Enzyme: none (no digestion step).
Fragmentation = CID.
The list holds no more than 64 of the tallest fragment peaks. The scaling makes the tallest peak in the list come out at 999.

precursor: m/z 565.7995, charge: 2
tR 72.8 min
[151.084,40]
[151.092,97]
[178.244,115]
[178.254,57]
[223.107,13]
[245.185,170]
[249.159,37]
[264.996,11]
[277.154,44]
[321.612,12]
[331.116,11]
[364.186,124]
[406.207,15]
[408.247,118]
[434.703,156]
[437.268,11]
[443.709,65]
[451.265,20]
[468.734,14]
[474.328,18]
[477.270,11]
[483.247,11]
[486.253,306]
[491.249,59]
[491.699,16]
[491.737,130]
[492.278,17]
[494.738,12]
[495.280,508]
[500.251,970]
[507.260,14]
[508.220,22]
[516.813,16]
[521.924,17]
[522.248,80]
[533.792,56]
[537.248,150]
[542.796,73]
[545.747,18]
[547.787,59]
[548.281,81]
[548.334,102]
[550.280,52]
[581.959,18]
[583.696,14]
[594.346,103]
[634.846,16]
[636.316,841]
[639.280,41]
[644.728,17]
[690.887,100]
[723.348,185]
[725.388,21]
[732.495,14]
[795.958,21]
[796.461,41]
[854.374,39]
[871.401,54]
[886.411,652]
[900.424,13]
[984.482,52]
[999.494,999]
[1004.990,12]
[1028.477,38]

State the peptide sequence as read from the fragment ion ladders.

The precursor sits at m/z 565.7995 with charge 2+, so the neutral mass is 1129.584 Da.

y-ion ladder, read starting at the C-terminus, from H2O plus a proton (19.018):
y2 245.185: +226.167 = possibly L/I + L/I
y3 408.247: +163.062 = Y
y4 495.280: +87.033 = S
y5 594.346: +99.066 = V
y6 725.388: +131.042 = M
Delta mass, final y ion to intact peptide (MH+): 405.20 = an unread stretch

b series, read from the N-terminus, starting from a proton (1.007):
b? 406.207: +405.200 = an unread stretch
b? 537.248: +131.041 = M
b? 636.316: +99.068 = V
b? 723.348: +87.032 = S
b? 886.411: +163.063 = Y
b? 999.494: +113.083 = L/I
From the final b ion to the full peptide (MH+, water subtracted): 113.09 = L/I

The steps fix [405.200]MVSYLL, where a mass stands for residues that they leave open. Mass does not tell L from I, so L stands for either.

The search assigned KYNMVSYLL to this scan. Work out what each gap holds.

Gap 405.200 -> KYN (405.201)
Whole peptide: calculated 1129.584 Da, measured 1129.584.

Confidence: 99%
Labelled peaks: 245.185: y(2), 249.159: internal YL-CO, 277.154: internal YL, 364.186: internal SYL, 406.207: b(3), 408.247: y(3), 434.703: b(7)-H2O 2+, 443.709: b(7) 2+, 477.270: y(4)-H2O, 491.249: b(8)-H2O 2+, 491.737: b(8)-NH3 2+, 495.280: y(4), 500.251: b(8) 2+, 508.220: internal YNMV, 537.248: b(4), 594.346: y(5), 636.316: b(5), 723.348: b(6), 725.388: y(6), 886.411: b(7), 984.482: y(8)-H2O, 999.494: b(8)